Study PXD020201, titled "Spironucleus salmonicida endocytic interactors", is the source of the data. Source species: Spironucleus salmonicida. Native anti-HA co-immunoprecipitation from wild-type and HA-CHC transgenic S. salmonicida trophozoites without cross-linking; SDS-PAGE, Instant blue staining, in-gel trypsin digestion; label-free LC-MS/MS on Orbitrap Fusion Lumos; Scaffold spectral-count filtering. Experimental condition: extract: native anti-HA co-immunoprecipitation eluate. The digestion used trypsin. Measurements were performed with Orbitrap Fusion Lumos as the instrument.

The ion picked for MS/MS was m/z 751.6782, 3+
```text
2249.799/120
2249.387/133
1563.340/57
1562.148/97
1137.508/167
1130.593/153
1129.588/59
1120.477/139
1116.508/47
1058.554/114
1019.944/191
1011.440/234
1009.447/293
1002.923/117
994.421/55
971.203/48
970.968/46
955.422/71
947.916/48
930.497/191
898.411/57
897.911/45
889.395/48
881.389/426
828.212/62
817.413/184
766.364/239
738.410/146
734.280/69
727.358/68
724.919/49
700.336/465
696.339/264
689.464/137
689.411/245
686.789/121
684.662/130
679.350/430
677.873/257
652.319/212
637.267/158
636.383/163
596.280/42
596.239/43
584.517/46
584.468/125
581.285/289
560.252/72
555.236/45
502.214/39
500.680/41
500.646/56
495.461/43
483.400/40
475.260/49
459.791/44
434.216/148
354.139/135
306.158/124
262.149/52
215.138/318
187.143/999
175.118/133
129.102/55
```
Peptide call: TLEDEKANSQQQDNAFQMR [99%]
Calculated monoisotopic mass: 2252.0128 Da | Error: -0.0 ppm | Bonds covered: 12 of 18 | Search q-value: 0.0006 | Source protein: Dynein regulatory complex protein 1/2 N-terminal domain-containing protein (SS50377_15521, V6LJG3) | Position in protein: 105-123 | Taxon: Spironucleus salmonicida
Explained peaks: a2 at 187.14, y7 at 881.39, b2 at 215.14, y8 at 1009.45, y4 at 581.29, y6 at 766.36, y5 at 652.32, y17(2+) at 1019.94, y9 at 1137.51, y3 at 434.22, y9-17 at 1120.48, y1 at 175.12, y2 at 306.16, y9-18(2+) at 560.25, y16(2+) at 955.42, y15(2+) M+1 at 898.41, y15-17(2+) at 889.40, b10 at 1116.51, y15(2+) at 897.91, int EDEK at 502.21